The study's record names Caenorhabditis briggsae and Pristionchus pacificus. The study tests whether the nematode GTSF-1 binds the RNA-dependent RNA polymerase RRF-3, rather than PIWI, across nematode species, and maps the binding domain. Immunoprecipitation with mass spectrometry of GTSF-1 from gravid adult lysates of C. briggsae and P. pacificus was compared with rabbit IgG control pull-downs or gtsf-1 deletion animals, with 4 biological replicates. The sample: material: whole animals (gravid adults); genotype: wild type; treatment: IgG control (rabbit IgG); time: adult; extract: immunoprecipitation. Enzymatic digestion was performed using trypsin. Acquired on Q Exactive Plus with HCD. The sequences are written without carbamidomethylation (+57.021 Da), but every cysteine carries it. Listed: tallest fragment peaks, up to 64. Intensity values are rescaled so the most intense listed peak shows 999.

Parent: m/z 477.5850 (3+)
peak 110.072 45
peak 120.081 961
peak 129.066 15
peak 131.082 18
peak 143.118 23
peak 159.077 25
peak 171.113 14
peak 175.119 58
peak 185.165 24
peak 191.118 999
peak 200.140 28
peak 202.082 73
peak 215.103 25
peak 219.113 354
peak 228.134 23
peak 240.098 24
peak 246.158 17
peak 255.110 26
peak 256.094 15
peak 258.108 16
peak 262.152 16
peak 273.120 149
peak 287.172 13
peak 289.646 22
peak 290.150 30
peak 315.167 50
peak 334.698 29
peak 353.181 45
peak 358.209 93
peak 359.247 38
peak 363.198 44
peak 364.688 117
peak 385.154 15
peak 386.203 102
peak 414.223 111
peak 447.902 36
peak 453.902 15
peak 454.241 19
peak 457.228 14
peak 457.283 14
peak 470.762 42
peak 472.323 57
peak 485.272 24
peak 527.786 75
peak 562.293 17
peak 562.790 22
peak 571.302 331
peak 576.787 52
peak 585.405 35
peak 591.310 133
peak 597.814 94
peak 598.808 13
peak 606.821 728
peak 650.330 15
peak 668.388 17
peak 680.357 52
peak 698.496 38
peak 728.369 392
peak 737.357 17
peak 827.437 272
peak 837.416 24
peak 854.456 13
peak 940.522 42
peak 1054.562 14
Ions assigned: 175.119 = y1 +R; 262.152 = y2 +S; 363.198 = y3 +T; 591.310 = y5 +DI; 728.369 = y6 +H; 364.688 = y6^2; 827.437 = y7 +V; 414.223 = y7^2; 940.522 = y8 +I; 470.762 = y8^2; 1054.562 = y9 +N; 527.786 = y9^2; 571.302 = y10^2 +S; 606.821 = y11^2 +A; 680.357 = y12^2 +F; 219.113 = b2 +AF; 290.150 = b3 +A; 562.293 = y10-H2O^2; 562.790 = y10-NH3^2; 597.814 = y11-H2O^2; 576.787 = b11-NH3^2; 191.118 = a2; 131.082 = int AS-CO; 159.077 = int AS; 200.140 = int NI-CO; 202.082 = int SN; 228.134 = int NI; 255.110 = int ASN-H2O; 273.120 = int ASN; 315.167 = int SNI; 386.203 = int ASNI; 110.072 = imm H; 120.081 = imm F
Candidates, best first:
- AFASNIVHDITSR (99%)
Modified residues: none; Elemental formula: C62H99N19O20; Monoisotopic mass: 1429.7314 Da; Intensity explained: 88%; Protein match: Nkb-3 (WBGene00089618, A0A2A6BG96); Residues: 287-299; Precursor neutral mass: 1429.733 Da